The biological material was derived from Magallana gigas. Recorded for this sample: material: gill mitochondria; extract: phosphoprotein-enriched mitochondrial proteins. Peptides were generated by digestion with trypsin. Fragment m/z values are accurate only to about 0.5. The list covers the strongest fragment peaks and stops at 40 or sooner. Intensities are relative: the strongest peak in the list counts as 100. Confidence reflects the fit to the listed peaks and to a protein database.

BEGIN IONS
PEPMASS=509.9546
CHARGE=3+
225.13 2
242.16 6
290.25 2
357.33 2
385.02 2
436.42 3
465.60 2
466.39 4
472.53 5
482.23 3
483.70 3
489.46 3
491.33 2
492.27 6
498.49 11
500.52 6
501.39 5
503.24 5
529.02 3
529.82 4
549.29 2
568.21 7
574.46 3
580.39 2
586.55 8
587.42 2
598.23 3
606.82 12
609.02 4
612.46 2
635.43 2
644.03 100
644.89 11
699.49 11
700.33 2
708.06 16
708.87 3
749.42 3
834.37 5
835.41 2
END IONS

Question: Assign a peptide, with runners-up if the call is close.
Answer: IQDLQNELASLKR
Assignment confidence: 0.99

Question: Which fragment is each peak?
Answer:
503.24 y4
574.46 y5
529.82 y9++
586.55 y10++
644.03 y11++
708.06 y12++
242.16 b2
598.23 b5

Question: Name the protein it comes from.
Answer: Uncharacterized protein (A0A8W8JL03), residues 30 to 42 (other genes whose proteins hold it: 1).

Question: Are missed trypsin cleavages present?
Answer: 1: after K12.

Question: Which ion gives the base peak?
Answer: m/z 644.03: y11++, the last 11 residues (DLQNELASLKR), charge 2+.